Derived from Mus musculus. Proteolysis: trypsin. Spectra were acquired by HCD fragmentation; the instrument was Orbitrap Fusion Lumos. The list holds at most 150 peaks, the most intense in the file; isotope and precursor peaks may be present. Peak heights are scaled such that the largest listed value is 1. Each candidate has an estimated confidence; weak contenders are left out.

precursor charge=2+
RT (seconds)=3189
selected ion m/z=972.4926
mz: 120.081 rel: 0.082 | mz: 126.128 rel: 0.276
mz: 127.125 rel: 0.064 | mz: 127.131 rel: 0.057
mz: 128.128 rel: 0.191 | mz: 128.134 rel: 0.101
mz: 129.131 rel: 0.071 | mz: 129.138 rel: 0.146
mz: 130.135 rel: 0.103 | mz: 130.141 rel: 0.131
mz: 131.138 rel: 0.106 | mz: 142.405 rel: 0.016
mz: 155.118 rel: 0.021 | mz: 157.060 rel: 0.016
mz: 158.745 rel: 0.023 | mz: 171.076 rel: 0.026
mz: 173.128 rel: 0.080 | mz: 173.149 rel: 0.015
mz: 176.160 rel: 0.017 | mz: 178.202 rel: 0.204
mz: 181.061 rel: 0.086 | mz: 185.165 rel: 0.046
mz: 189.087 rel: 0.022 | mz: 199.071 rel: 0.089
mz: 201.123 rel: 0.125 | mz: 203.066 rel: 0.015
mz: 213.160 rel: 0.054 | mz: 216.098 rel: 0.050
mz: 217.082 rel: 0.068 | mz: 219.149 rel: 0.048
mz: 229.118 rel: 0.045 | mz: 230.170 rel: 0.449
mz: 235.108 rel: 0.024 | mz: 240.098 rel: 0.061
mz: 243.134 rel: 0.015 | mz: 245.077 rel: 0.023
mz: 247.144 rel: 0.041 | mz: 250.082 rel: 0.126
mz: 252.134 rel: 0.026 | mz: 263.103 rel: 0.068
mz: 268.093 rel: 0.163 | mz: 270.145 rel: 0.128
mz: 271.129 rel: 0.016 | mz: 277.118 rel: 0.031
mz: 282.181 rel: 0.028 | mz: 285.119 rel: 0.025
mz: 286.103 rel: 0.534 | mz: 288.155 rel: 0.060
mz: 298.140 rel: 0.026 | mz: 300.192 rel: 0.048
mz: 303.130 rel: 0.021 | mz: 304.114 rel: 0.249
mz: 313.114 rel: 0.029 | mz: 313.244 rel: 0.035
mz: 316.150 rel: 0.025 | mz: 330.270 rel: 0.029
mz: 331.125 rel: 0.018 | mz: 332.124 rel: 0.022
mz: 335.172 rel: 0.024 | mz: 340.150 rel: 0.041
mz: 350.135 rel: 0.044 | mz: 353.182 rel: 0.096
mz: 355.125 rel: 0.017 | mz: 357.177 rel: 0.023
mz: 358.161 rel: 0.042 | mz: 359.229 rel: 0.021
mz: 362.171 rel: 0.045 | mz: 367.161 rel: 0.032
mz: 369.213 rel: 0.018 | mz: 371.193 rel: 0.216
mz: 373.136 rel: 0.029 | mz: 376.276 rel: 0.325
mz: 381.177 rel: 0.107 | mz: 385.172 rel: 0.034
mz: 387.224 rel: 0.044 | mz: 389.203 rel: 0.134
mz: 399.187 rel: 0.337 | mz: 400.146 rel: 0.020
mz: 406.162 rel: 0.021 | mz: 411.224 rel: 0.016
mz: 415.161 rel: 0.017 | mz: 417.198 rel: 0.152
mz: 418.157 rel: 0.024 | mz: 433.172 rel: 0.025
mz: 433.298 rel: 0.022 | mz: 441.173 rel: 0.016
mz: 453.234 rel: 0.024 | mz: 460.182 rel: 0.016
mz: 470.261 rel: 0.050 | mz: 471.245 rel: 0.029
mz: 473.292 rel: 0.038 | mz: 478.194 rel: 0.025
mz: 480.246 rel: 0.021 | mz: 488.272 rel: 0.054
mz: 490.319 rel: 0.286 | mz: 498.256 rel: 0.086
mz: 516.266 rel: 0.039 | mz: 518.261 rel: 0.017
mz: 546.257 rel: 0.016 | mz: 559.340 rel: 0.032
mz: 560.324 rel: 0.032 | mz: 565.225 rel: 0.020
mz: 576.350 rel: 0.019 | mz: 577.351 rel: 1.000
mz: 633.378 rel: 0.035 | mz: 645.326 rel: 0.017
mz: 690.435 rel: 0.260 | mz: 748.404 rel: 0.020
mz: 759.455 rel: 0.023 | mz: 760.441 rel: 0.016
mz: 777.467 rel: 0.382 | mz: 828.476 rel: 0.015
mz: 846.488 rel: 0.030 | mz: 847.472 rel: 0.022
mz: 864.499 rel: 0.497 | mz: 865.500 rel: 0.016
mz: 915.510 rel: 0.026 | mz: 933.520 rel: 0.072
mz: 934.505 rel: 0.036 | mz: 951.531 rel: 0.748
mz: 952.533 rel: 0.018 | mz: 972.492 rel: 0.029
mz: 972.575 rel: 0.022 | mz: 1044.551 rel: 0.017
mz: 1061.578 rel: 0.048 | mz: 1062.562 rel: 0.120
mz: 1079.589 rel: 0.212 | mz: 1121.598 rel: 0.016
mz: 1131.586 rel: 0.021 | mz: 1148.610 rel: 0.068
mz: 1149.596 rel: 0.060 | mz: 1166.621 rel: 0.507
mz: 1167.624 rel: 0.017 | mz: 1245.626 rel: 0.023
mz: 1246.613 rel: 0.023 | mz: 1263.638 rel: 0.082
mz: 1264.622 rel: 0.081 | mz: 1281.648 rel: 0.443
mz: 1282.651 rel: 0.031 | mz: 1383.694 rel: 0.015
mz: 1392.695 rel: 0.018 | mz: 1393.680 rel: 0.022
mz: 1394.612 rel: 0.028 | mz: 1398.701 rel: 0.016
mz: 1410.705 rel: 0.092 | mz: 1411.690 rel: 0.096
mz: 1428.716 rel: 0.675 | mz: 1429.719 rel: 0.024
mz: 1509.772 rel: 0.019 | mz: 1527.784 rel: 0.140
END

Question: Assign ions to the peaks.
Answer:
y1 376.276
y2 490.319
y3 577.351
y4 690.435
y5 777.467
y6 864.499
y7 951.531
y8 1079.589
y9 1166.621
y10 1281.648
y11 1428.716
y12 1527.784
b2 217.082
b3 304.114
b4 417.198
b5 516.266
y2-NH3 473.292
y3-H2O 559.340
y3-NH3 560.324
y5-H2O 759.455
y5-NH3 760.441
y6-H2O 846.488
y6-NH3 847.472
y7-H2O 933.520
y7-NH3 934.505
y8-H2O 1061.578
y8-NH3 1062.562
y9-H2O 1148.610
y9-NH3 1149.596
y10-H2O 1263.638
y10-NH3 1264.622
y11-H2O 1410.705
y11-NH3 1411.690
y12-H2O 1509.772
b2-H2O 199.071
b3-H2O 286.103
b4-H2O 399.187
b5-H2O 498.256
b6-H2O 645.326
a2 189.087
a4 389.203
a5 488.272
p++ 972.492
int SL-CO 173.128
int LV-CO 185.165
int SL 201.123
int DS 203.066
int LV 213.160
int SQ 216.098
int VF-CO 219.149
int FD-CO 235.108
int VF 247.144
int FD 263.103
int SSL-H2O 270.145
int SLV-H2O 282.181
int SQS-H2O 285.119
int SSL 288.155
int SLV 300.192
int SQS 303.130
int DSQ-H2O 313.114
int DSQ 331.125
int FDS-H2O 332.124
int FDS 350.135
int VFD 362.171
int SSLV 387.224
int DSQS 418.157
int FDSQ 478.194
imm(F) 120.081
intact tag 230.170
tag reporter 126.128
tag reporter 127.125
tag reporter 127.131
tag reporter 128.128
tag reporter 128.134
tag reporter 129.131
tag reporter 129.138
tag reporter 130.135
tag reporter 130.141
tag reporter 131.138
y6 isotope 865.500
y7 isotope 952.533
y9 isotope 1167.624
y10 isotope 1282.651
y11 isotope 1429.719

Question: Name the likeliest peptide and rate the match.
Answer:
1. ESSLVFDSQSSSISNK(+229.16): high, 99%

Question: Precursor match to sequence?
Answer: Referenced to the computed m/z of 972.4916, the error is +1.0 ppm.

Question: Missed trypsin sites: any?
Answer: No missed sites.